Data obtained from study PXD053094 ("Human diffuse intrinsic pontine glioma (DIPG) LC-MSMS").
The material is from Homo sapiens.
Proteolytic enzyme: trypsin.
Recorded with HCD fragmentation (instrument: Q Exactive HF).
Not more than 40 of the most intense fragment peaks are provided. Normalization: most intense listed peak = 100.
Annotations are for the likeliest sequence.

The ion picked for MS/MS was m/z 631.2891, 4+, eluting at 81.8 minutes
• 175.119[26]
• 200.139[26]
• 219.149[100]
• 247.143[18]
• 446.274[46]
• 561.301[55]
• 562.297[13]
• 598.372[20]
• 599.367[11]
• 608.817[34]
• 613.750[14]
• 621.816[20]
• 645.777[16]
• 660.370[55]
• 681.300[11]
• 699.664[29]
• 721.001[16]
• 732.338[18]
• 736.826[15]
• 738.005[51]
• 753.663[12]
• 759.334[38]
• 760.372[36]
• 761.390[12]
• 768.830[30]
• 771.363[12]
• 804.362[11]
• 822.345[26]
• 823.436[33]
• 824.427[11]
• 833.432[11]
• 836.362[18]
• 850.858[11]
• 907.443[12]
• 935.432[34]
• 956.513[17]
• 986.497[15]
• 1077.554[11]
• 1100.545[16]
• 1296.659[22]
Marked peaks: y1 = 175.12 | a2 = 219.15 | b2 = 247.14 | y4 = 446.27 | y5 = 561.30 | b11^2 = 613.75 | y6 = 660.37 | y19^3 = 721.00 | y20^3 = 759.33 | b14^2 = 768.83 | y7 = 823.44 | y8 = 986.50 | y9 = 1100.55 | y11 = 1296.66
Peptide call: FVDGLM[Oxidation]IHSGDPVNYYVDTAVR and a calcium ion in place of two protons (+37.947 Da), position not fixed by the fragments 40%